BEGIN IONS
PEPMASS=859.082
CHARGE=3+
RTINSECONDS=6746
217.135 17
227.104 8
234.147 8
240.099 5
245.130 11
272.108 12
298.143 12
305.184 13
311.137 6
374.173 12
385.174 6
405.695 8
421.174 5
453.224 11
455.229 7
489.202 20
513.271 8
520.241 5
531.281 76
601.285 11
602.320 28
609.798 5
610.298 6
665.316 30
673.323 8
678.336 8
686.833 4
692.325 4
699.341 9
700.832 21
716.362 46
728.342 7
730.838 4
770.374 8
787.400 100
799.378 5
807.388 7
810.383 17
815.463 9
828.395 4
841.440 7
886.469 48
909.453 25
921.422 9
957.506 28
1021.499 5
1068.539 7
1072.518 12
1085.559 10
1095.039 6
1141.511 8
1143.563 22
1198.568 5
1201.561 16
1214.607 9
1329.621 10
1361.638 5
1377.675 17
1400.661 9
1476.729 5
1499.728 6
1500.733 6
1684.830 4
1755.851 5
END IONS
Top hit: ASMPFEDIAHVYEQAVANAPEASK [99%]
Theoretical neutral mass: 2574.2061 Da
Matched intensity: 66%
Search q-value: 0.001
Precursor neutral mass: 2574.224 Da
Cleavage: one end was not made by the enzyme
Order not shown by the fragments: A1-M3, E6-I8, A9-V11, P20-E21, S23-K24
Peak assignments: 234.147 -> y2 +SK; 305.184 -> y3 +A; 531.281 -> y5 +PE; 602.320 -> y6 +A; 716.362 -> y7 +N; 787.400 -> y8 +A; 886.469 -> y9 +V; 957.506 -> y10 +A; 1085.559 -> y11 +Q; 1214.607 -> y12 +E; 1377.675 -> y13 +Y; 1684.830 -> y16 +AHV; 1021.499 -> y19(2+) +EDI; 1095.039 -> y20(2+) +F; 1143.563 -> y21(2+) +P; 1198.568 -> b11; 1361.638 -> b12 +Y; 513.271 -> y5-H2O; 699.341 -> y7-NH3; 770.374 -> y8-NH3; 1068.539 -> y11-NH3; 272.108 -> b3-H2O; 217.135 -> int. PF-CO; 227.104 -> int. PE; 245.130 -> int. PF; 298.143 -> int. APE; 374.173 -> int. PFE; 385.174 -> int. PEAS; 421.174 -> int. YEQ; 489.202 -> int. PFED; 520.241 -> int. VYEQ; 673.323 -> int. PFEDIA

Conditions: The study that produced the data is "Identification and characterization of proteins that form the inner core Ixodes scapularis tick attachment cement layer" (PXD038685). The study covers Ixodes scapularis and Oryctolagus cuniculus. The study identifies proteins forming the inner core layer of Ixodes scapularis attachment cement, aiming to find targets whose disruption would prevent tick feeding. Cement was isolated by laser-capture microdissection from cryosections of rabbit skin biopsies at sites where adult female ticks had been attached for 6 h or 24 h, and proteins were identified by LC-MS/MS, with unfed tick mouthparts used for comparison. Recorded for this sample: extract: urea protein extract, trypsin digest. The proteins had been digested by trypsin. Acquisition was done on Q Exactive HF.